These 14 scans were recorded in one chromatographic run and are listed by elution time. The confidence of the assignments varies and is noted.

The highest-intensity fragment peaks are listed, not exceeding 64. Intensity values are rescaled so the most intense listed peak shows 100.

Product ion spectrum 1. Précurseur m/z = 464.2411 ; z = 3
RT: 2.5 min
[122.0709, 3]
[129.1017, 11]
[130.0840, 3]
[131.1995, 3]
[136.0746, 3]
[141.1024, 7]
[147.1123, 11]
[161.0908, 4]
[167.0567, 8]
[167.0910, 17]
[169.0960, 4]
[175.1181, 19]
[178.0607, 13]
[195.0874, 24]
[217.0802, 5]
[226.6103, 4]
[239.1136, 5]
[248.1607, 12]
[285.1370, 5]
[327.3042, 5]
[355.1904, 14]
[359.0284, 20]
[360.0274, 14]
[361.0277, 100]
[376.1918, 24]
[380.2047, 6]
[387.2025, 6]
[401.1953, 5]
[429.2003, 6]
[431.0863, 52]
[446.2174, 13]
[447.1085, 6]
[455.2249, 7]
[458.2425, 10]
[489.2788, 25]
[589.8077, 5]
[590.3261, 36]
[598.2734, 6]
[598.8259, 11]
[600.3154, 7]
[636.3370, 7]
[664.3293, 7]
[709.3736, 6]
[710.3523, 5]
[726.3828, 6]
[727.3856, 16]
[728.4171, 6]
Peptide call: GHK(cam)FHHTIGGSR
Conf.: favoured
Assignments: 167.0910 = a2, 175.1181 = y1, 195.0874 = b2, 355.1904 = y7-18^2, 376.1918 = y4, 380.2047 = b3, 401.1953 = b6^2, 458.2425 = p-18^3, 489.2788 = y5, 589.8077 = y10-18^2, 590.3261 = y6, 598.8259 = y10^2, 636.3370 = a5, 664.3293 = b5, 709.3736 = y7-18, 710.3523 = y7-17, 727.3856 = y7

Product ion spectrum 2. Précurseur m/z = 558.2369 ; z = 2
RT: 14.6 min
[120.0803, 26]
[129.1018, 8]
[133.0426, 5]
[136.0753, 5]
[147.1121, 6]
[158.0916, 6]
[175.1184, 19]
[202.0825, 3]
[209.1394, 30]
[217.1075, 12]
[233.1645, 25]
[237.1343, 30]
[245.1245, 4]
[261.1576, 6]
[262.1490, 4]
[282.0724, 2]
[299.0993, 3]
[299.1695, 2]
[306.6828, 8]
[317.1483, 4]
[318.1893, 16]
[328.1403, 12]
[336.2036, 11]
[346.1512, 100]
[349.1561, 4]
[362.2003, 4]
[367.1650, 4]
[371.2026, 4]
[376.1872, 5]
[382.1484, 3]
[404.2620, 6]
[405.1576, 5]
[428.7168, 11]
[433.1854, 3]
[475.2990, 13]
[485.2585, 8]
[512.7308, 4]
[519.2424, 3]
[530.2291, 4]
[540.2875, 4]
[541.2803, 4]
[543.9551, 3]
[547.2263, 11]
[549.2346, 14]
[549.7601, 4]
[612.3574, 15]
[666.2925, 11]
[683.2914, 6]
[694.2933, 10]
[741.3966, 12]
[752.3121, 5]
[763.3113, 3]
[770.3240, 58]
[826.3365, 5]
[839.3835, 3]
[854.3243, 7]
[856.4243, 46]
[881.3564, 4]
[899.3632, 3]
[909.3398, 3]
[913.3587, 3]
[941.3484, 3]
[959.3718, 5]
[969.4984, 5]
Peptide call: no confident match

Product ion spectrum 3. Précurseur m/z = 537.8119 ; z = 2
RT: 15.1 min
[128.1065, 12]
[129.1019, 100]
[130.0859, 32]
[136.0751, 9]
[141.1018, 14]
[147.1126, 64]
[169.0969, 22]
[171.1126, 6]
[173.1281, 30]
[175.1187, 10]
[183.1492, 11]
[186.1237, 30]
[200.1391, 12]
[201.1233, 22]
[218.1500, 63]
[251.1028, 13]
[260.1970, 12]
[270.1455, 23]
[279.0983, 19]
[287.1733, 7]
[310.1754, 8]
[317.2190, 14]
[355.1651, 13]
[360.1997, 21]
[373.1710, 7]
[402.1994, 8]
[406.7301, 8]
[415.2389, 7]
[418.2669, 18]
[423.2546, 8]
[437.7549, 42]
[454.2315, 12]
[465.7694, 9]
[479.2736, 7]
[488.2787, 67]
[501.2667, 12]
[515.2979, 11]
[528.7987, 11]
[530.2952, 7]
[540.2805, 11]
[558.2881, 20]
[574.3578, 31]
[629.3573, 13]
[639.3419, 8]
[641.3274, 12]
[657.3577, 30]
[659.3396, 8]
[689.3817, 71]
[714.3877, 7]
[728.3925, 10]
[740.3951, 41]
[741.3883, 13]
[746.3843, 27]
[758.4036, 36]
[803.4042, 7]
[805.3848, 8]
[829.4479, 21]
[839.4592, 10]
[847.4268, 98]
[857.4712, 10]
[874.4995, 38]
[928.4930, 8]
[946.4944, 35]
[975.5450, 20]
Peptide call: VTK(cam)DGVTVAK
Conf.: favoured
Assignments: 129.1019 = y1-18, 130.0859 = y1-17, 147.1126 = y1, 171.1126 = internal VA, 173.1281 = a2, 200.1391 = y2-18, 201.1233 = b2, 218.1500 = y2, 287.1733 = internal TK(cam), 317.2190 = y3, 373.1710 = internal DGVT, 402.1994 = internal TK(cam)D, 418.2669 = y4, 437.7549 = y8^2, 479.2736 = y9-18^2, 488.2787 = y9^2, 501.2667 = b4, 530.2952 = a5, 540.2805 = b5-18, 558.2881 = b5, 574.3578 = y6, 629.3573 = a6, 639.3419 = b6-18, 657.3577 = b6, 689.3817 = y7, 740.3951 = b7-18, 758.4036 = b7, 839.4592 = b8-18, 857.4712 = b8, 874.4995 = y8, 975.5450 = y9

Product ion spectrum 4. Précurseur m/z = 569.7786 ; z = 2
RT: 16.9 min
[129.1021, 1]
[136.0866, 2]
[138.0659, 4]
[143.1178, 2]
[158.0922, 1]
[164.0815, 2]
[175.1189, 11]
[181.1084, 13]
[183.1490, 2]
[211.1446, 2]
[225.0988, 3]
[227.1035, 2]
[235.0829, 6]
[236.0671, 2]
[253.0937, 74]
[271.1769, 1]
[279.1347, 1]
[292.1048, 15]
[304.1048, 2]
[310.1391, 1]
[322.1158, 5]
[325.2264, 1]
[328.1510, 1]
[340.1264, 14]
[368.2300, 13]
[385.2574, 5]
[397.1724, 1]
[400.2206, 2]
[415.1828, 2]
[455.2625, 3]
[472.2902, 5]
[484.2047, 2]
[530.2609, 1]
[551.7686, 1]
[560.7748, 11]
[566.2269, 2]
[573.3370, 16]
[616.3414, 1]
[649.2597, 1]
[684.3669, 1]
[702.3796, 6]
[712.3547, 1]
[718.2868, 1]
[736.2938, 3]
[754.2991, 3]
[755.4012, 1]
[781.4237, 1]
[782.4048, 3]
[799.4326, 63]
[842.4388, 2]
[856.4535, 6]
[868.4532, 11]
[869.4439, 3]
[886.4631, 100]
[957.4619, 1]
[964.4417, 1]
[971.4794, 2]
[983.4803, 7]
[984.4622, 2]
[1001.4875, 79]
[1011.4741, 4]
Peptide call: HDSPETSPIR
Conf.: secure
Assignments: 158.0922 = y1-17, 175.1189 = y1, 183.1490 = internal PI-28, 211.1446 = internal PI, 225.0988 = a2, 227.1035 = internal PE, 235.0829 = b2-18, 253.0937 = b2, 271.1769 = y2-17, 310.1391 = internal PET-18, 322.1158 = b3-18, 328.1510 = internal PET, 340.1264 = b3, 368.2300 = y3-17, 385.2574 = y3, 400.2206 = y7^2, 415.1828 = internal SPET, 455.2625 = y4-17, 472.2902 = y4, 560.7748 = p-18^2, 566.2269 = b5, 573.3370 = y5, 649.2597 = b6-18, 684.3669 = y6-18, 702.3796 = y6, 736.2938 = b7-18, 754.2991 = b7, 781.4237 = y7-18, 782.4048 = y7-17, 799.4326 = y7, 868.4532 = y8-18, 869.4439 = y8-17, 886.4631 = y8, 964.4417 = b9, 983.4803 = y9-18, 984.4622 = y9-17, 1001.4875 = y9

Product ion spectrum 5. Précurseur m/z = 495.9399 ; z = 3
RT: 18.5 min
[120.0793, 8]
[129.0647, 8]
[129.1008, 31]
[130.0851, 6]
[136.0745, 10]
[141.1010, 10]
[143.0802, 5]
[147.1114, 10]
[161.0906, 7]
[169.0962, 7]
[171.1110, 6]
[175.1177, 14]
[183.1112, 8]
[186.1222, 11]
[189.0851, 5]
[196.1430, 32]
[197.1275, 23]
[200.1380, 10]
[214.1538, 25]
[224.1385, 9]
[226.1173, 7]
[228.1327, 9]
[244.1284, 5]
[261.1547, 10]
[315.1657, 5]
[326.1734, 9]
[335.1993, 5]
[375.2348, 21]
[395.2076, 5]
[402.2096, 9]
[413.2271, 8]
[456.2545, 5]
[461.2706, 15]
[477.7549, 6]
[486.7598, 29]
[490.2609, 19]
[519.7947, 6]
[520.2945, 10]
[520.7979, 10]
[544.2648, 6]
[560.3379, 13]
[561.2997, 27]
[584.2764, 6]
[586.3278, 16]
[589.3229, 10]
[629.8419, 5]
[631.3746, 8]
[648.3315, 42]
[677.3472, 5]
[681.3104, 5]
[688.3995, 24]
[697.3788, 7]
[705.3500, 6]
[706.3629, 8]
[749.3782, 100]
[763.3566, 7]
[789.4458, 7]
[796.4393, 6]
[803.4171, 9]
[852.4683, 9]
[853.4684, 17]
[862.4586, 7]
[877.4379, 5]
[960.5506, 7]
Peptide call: INSPNSK(cam)VNTLNK
Conf.: favoured
Assignments: 129.1008 = y1-18, 130.0851 = y1-17, 147.1114 = y1, 200.1380 = a2, 228.1327 = b2, 244.1284 = y2-17, 261.1547 = y2, 315.1657 = b3, 490.2609 = p-17^3, 586.3278 = y10^2, 589.3229 = y5, 629.8419 = y11^2, 688.3995 = y6, 960.5506 = y8

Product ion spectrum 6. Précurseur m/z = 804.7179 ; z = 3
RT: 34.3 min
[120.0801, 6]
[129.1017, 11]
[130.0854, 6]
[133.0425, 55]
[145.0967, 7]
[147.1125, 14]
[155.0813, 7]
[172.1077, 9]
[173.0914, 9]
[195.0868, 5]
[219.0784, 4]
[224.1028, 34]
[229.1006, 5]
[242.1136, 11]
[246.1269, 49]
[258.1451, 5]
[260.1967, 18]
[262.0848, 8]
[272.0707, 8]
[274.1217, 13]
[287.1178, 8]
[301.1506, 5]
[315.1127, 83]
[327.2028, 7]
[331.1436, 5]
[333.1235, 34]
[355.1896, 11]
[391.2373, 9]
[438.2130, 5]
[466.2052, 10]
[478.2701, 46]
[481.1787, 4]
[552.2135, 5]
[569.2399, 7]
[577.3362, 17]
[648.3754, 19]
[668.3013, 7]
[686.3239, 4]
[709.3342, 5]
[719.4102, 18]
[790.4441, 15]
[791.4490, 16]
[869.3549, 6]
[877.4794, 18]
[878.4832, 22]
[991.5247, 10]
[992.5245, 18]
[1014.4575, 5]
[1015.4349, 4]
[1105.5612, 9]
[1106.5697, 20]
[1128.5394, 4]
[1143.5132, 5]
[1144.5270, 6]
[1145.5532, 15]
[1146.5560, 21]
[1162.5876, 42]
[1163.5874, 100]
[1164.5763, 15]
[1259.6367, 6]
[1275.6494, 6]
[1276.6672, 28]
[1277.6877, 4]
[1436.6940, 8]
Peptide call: HGDGVKDIAFEVEDC(cam)DHIVQK selected as M+1
Conf.: probable
Assignments: 120.0801 = F immonium, 129.1017 = y1-18, 130.0854 = y1-17, 133.0425 = C(cam) immonium, 147.1125 = y1, 195.0868 = b2, 258.1451 = y2-17, 438.2130 = a5, 466.2052 = b5, 686.3239 = y11^2, 709.3342 = b7, 1014.4575 = y8, 1128.5394 = y20-18^2, 1143.5132 = y9

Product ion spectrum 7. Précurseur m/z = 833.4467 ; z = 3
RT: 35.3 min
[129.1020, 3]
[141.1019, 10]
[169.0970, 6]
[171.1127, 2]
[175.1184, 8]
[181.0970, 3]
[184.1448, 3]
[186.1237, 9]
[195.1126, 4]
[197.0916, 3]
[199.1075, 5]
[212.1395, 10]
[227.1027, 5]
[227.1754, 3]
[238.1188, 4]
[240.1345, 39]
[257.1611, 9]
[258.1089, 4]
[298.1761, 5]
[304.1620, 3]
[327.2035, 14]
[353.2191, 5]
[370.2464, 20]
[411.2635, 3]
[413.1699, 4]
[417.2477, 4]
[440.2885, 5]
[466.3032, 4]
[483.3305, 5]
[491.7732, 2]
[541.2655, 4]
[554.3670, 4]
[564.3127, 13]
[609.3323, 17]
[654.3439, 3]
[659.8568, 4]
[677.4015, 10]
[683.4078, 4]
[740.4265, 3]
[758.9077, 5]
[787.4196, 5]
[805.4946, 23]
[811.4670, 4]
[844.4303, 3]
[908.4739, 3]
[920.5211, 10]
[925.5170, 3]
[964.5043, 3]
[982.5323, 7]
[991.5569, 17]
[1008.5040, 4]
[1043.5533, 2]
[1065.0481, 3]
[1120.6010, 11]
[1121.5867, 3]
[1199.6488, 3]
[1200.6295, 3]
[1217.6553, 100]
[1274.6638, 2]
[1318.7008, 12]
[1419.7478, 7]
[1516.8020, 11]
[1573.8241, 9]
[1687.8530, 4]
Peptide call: AK(cam)IIAEGANGPTTPEADKIFLER
Conf.: uncertain
Other contenders: (cam)-AKIIAEGANGPTTPEADKIFLER (outside chance)
The site of the modification is ambiguous.
Assignments (first sequence): 171.1127 = internal PT-28, 175.1184 = y1, 181.0970 = internal PT-18, 199.1075 = internal PT, 227.1027 = internal PE, 227.1754 = internal II, 240.1345 = b2-17, 257.1611 = b2, 258.1089 = internal AEG, 304.1620 = y2, 353.2191 = b3-17, 370.2464 = b3, 413.1699 = internal PEAD, 417.2477 = y3, 466.3032 = b4-17, 483.3305 = b4, 491.7732 = b10^2, 541.2655 = internal PEADK, 554.3670 = b5, 564.3127 = y4, 609.3323 = y10^2, 654.3439 = internal PEADKI, 659.8568 = y11^2, 677.4015 = y5, 683.4078 = b6, 740.4265 = b7, 758.9077 = y13^2, 787.4196 = y14^2, 805.4946 = y6, 811.4670 = b8, 844.4303 = y15^2, 908.4739 = y17^2, 920.5211 = y7, 925.5170 = b9, 982.5323 = b10, 991.5569 = y8, 1008.5040 = y19^2, 1065.0481 = y20^2, 1120.6010 = y9, 1121.5867 = y21^2, 1199.6488 = y10-18, 1200.6295 = y10-17, 1217.6553 = y10, 1318.7008 = y11, 1419.7478 = y12, 1516.8020 = y13, 1573.8241 = y14, 1687.8530 = y15

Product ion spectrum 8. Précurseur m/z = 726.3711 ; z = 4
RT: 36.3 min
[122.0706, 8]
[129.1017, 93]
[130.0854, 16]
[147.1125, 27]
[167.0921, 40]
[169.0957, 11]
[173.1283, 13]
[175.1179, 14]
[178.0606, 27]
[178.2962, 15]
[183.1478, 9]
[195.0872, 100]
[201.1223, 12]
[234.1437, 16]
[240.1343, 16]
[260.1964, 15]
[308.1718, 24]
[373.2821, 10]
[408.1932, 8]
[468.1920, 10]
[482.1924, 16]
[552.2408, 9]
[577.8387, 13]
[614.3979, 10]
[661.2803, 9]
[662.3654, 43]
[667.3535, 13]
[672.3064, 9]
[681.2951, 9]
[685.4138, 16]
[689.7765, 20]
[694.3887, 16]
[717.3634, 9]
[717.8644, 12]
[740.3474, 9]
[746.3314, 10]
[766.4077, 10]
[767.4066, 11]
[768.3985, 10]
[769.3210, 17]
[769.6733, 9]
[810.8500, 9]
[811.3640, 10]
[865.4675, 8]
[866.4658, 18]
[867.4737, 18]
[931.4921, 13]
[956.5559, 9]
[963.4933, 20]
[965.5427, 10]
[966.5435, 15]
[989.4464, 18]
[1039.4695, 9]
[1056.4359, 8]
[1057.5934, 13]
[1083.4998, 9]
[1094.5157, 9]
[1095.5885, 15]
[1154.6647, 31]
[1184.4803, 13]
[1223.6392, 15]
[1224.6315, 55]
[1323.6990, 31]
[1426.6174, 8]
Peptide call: GHIEDC(cam)GH(cam)WTQIEKPTEVNQILIK
Conf.: outside chance
Assignments: 129.1017 = y1-18, 130.0854 = y1-17, 147.1125 = y1, 167.0921 = a2, 195.0872 = b2, 260.1964 = y2, 308.1718 = b3, 373.2821 = y3, 482.1924 = b8^2, 552.2408 = b5, 577.8387 = y10^2, 689.7765 = b11^2, 746.3314 = b12^2, 810.8500 = b13^2, 1154.6647 = y10, 1224.6315 = y20-18^2

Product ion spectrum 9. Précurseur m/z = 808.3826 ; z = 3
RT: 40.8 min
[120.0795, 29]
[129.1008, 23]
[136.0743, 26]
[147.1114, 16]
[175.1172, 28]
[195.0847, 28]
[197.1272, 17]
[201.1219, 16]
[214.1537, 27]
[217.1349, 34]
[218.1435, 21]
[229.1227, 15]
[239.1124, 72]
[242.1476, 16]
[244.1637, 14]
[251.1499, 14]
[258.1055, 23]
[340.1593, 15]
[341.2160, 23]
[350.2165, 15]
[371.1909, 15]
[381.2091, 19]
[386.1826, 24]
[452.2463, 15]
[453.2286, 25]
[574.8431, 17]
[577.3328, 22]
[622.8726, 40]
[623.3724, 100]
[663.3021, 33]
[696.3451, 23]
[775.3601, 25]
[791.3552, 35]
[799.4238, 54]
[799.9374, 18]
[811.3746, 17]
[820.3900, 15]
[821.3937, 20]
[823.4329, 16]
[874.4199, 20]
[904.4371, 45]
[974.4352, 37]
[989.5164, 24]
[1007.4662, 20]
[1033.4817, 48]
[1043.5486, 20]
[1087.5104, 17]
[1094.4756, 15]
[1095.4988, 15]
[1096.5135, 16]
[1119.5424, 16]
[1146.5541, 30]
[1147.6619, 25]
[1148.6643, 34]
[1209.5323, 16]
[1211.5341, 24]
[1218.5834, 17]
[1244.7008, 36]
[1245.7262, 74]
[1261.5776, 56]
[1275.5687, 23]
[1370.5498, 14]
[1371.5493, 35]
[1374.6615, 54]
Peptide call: THFGGGK(cam)TTGFGMIYDSLDYAK
Conf.: outside chance
Assignments: 120.0795 = F immonium, 129.1008 = y1-18, 136.0743 = Y immonium, 147.1114 = y1, 201.1219 = y2-17, 218.1435 = y2, 239.1124 = b2, 340.1593 = y6-17^2, 381.2091 = y3, 386.1826 = b3, 696.3451 = y6, 811.3746 = y7, 974.4352 = y8, 1087.5104 = y9, 1094.4756 = b20-18^2, 1218.5834 = y10, 1275.5687 = y11

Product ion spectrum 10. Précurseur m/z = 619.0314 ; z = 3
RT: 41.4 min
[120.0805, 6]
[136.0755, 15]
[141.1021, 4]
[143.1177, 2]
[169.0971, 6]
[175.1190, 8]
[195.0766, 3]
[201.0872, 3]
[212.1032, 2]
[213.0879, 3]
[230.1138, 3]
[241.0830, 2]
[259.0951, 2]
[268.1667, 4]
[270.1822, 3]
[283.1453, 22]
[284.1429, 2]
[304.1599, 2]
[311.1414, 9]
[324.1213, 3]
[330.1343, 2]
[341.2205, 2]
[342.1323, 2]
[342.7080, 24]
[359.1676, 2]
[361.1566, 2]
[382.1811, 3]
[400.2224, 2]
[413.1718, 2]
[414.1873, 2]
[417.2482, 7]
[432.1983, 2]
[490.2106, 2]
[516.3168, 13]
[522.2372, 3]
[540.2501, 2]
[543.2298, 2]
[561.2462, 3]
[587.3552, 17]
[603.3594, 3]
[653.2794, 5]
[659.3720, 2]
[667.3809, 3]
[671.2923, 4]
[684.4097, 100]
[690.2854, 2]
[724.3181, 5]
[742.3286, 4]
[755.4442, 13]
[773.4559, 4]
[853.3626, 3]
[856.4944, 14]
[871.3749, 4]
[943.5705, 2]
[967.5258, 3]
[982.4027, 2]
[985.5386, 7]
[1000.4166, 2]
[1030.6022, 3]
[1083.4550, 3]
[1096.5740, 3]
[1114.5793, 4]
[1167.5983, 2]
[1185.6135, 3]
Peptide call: GLVAVVTGGASGLGLATAK(cam)R
Conf.: outside chance
Assignments: 143.1177 = a2, 175.1190 = y1, 270.1822 = b3, 341.2205 = b4, 603.3594 = y5, 943.5705 = y9, 1030.6022 = y10

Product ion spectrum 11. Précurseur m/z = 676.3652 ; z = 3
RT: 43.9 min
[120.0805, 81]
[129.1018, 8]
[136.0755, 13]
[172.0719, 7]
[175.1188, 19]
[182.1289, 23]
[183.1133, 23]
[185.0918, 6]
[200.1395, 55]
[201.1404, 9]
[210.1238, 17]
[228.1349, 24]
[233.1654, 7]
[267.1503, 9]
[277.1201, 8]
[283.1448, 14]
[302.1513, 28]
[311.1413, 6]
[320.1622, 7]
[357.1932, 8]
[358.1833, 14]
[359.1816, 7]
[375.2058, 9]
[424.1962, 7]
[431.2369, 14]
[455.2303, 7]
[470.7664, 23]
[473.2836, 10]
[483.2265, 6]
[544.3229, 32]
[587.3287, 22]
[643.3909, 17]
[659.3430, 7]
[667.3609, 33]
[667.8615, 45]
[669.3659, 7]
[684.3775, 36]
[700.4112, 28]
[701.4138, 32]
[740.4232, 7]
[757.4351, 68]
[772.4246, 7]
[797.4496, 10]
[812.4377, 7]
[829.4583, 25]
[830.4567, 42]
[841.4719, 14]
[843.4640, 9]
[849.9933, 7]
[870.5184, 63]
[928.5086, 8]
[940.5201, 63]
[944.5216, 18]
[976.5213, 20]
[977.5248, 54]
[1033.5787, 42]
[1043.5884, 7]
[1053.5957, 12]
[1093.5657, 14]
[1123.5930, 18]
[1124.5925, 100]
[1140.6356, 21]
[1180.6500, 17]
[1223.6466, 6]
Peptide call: none found

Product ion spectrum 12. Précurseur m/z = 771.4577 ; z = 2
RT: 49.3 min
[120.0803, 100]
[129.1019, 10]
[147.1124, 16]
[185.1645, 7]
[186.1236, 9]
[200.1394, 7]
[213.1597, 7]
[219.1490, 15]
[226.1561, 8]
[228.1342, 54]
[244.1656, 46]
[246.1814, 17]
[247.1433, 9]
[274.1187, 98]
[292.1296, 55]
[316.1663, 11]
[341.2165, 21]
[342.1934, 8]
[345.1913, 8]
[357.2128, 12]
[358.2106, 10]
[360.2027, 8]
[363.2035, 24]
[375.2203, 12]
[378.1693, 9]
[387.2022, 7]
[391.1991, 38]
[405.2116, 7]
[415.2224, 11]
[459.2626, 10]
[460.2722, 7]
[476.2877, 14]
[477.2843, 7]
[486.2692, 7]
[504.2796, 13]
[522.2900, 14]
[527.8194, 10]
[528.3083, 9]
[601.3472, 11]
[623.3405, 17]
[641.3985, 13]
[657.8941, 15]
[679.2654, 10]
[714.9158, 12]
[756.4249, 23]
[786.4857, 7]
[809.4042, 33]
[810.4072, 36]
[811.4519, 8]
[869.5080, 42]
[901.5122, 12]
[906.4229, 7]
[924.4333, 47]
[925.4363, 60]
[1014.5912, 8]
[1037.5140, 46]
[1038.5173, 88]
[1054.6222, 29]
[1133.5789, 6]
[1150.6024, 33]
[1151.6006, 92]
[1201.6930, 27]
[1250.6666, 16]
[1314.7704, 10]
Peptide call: LNLFK(cam)LDLLGNPK
Conf.: probable
Assignments: 120.0803 = F immonium, 129.1019 = y1-18, 147.1124 = y1, 200.1394 = a2, 226.1561 = y2-18, 228.1342 = b2, 244.1656 = y2, 341.2165 = b3, 358.2106 = y3, 415.2224 = y4, 527.8194 = y9^2, 528.3083 = y5, 601.3472 = y10^2, 641.3985 = y6, 657.8941 = y11^2, 714.9158 = y12^2, 756.4249 = y7, 786.4857 = b6, 869.5080 = y8, 901.5122 = b7, 1014.5912 = b8, 1054.6222 = y9, 1201.6930 = y10, 1314.7704 = y11

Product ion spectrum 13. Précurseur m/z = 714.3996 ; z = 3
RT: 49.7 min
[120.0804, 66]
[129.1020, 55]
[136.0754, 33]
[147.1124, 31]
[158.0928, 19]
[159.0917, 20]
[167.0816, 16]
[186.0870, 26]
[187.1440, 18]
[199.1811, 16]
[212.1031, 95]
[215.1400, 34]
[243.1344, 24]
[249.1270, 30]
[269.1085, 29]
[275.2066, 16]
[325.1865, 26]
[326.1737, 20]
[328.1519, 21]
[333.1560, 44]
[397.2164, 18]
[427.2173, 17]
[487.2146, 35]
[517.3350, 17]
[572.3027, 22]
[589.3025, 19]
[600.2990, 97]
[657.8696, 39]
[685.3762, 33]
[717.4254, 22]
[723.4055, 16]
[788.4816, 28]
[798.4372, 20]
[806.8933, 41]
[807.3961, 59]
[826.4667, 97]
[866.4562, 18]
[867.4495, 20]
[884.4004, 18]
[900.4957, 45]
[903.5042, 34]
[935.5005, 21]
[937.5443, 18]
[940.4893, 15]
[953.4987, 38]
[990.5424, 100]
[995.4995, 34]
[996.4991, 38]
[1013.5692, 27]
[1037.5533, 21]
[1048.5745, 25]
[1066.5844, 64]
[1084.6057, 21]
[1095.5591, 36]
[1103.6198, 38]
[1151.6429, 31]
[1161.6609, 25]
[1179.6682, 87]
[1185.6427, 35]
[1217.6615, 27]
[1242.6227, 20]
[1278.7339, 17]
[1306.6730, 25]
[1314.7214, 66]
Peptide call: HMFALLLPNISDASIELKK selected as M+1
Conf.: secure
Assignments: 120.0804 = F immonium, 129.1020 = y1-18, 147.1124 = y1, 269.1085 = b2, 275.2066 = y2, 325.1865 = internal LPN, 487.2146 = b4, 517.3350 = y4, 572.3027 = a5, 600.2990 = b5, 657.8696 = y12^2, 788.4816 = y7, 826.4667 = b7, 903.5042 = y8, 990.5424 = y9, 1037.5533 = b9, 1103.6198 = y10, 1217.6615 = y11, 1314.7214 = y12

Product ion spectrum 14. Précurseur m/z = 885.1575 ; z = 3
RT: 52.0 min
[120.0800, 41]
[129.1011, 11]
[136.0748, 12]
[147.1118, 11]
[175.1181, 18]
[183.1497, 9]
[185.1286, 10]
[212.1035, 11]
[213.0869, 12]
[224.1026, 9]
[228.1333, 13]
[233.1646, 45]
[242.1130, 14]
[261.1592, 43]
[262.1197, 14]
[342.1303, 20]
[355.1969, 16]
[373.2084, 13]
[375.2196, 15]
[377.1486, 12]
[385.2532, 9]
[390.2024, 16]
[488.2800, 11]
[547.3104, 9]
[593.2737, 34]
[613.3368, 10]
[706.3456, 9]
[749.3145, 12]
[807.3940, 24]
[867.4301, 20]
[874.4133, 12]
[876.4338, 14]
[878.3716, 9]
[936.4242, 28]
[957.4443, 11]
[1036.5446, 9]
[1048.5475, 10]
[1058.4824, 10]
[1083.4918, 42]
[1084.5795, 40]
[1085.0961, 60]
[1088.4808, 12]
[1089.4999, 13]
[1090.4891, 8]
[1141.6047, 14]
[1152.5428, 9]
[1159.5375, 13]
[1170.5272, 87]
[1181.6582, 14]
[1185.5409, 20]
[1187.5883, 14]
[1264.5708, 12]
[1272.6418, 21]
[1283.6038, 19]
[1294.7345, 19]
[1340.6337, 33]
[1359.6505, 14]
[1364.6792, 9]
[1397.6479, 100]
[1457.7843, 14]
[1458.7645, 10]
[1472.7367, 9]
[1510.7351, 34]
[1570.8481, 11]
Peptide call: GTTLIPNLSSVLK(cam)DETVWEKPLR
Conf.: outside chance
Assignments: 175.1181 = y1, 242.1130 = b3-18, 355.1969 = b4-18, 373.2084 = b4, 385.2532 = y3, 1084.5795 = y18^2, 1272.6418 = y10, 1457.7843 = y11, 1570.8481 = y12

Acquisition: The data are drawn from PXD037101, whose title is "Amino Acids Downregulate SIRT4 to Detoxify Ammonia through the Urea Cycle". This sample is of Mus musculus origin. The study asks how amino acids regulate ammonia removal and shows that SIRT4 removes lysine carbamylation from ornithine transcarbamylase (OTC K307) to inactivate it. These two runs are carbamyl-lysine-enriched peptide analyses of mouse liver, used to screen for carbamylated proteins. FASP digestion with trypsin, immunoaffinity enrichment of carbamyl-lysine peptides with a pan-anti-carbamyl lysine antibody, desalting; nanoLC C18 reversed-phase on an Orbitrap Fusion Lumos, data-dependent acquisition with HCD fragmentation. Proteins were subjected to digestion with trypsin. Instrument: Orbitrap Fusion Lumos (fragmentation by HCD).